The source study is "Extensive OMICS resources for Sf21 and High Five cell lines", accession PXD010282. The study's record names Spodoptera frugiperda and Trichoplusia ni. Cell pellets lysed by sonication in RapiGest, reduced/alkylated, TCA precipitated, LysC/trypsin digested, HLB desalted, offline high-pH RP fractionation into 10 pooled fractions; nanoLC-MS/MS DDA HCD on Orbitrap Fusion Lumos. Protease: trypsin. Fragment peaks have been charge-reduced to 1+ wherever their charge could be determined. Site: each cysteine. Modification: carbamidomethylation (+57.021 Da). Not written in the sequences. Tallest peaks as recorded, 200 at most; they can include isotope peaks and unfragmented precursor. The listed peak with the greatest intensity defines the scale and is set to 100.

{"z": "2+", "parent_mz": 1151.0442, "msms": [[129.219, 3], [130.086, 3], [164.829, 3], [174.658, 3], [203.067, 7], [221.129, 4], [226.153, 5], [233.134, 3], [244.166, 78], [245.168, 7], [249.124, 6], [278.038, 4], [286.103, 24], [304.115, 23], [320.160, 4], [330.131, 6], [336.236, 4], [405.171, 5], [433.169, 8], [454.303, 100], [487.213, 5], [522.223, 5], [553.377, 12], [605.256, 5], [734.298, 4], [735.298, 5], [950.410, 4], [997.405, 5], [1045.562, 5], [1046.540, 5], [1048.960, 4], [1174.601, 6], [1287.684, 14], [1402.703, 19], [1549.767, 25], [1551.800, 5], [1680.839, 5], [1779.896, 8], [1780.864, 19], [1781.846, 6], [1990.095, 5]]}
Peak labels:
244.166 → y2 +PK
454.303 → y4 +PL
553.377 → y5 +V
1045.562 → y9
1174.601 → y10 +E
1287.684 → y11 +L
1402.703 → y12 +D
1549.767 → y13 +F
1779.896 → y15 +TE
203.067 → b2 +SD
304.115 → b3 +T
522.223 → b5 +FA
130.086 → y1-NH3
226.153 → y2-H2O
286.103 → b3-H2O
433.169 → b4-H2O
605.256 → b6-H2O
734.298 → b7-H2O
221.129 → TF-CO internal
249.124 → TF internal
320.160 → TFA internal
330.131 → EAE internal
245.168 → y2 M+1
Candidates:
1. SDTFATEFDLEAEEYVPLPK 0.99
PTMs: none
Intensity explained: 81%
Cleavages seen: 11 of 19
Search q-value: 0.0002
Stretches of unproven order: S1-D2, F4-A5, T6-E7, A12-Y15, P17-L18, P19-K20